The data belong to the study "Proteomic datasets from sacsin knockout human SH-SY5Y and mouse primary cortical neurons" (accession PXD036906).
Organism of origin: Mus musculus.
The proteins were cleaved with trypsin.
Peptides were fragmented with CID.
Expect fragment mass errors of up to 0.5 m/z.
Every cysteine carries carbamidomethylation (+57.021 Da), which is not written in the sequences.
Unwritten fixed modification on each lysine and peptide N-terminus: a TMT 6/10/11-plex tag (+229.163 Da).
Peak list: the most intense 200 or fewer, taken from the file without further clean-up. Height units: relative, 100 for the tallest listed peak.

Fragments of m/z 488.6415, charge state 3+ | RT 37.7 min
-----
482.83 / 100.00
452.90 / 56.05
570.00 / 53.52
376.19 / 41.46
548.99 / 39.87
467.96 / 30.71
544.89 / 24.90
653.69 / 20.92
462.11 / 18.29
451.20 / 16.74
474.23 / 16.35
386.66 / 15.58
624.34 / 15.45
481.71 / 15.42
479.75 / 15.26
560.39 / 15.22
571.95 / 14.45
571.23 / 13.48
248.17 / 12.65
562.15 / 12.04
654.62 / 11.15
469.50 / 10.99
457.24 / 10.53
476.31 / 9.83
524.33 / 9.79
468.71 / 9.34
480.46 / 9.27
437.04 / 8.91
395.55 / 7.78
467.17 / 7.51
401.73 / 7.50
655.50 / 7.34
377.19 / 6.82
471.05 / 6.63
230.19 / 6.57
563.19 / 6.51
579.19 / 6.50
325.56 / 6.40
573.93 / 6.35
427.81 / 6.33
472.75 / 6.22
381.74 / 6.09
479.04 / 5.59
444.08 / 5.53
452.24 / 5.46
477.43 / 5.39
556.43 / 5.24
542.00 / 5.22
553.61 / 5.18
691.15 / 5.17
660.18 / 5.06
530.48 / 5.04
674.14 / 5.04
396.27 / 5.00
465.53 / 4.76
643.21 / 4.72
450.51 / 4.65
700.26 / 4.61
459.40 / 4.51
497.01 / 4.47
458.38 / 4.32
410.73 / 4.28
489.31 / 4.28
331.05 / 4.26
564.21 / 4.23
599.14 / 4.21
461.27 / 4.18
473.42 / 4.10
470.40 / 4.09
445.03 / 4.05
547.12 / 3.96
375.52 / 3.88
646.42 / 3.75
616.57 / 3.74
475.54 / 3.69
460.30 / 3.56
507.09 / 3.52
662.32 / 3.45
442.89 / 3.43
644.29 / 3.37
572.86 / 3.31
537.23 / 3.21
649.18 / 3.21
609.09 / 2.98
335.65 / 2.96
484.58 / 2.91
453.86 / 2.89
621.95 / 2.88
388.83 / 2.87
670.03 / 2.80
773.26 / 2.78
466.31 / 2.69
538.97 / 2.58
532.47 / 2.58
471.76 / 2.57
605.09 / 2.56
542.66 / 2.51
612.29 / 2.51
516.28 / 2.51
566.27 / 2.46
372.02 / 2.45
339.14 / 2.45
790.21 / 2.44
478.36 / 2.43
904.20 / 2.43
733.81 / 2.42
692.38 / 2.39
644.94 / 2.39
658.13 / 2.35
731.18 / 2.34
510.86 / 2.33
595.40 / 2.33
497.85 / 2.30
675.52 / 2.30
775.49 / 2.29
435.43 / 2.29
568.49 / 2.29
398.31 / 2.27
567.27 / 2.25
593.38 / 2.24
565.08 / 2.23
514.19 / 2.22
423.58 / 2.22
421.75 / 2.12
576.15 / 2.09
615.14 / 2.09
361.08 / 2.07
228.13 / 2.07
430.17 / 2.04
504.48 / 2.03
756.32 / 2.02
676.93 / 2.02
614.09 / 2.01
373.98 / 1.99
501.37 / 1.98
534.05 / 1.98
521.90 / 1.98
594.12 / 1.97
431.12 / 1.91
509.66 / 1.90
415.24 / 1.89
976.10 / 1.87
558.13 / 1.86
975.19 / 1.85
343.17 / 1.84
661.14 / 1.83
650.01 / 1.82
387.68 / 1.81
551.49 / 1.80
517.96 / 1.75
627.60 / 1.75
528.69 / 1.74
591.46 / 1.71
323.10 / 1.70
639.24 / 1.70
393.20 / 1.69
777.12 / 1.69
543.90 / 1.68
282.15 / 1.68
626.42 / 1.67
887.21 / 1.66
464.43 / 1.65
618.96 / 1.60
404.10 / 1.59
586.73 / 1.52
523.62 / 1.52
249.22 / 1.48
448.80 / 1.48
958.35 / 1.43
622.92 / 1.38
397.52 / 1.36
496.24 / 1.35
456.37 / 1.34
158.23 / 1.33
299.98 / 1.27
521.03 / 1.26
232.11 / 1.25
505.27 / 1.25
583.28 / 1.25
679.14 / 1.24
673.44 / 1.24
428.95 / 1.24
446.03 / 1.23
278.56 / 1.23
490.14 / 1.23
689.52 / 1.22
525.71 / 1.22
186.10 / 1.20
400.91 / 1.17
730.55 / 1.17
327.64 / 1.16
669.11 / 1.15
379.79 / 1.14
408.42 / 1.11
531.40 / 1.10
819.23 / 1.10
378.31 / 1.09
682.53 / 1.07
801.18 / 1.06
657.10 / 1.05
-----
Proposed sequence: RGAYLNALK
Confidence in the match: 85%
Molecular formula: C61[13C]8H116N16[15N]2O16
Monoisotopic mass: 1462.9026 Da
Mass error: +0.1 ppm
Explained intensity: 23%
Protein match: Ubiquitin carboxyl-terminal hydrolase 9X (Usp9x, P70398)
Protein positions: 1145-1153
Ions assigned: {"376.19": "y1 +K", "560.39": "y3 +AL", "452.90": "b6^2", "544.89": "b8^2 +AL", "479.75": "b7-NH3^2 or b7-H2O^2", "482.83": "precursor-H2O^3", "377.19": "y1 iso1"}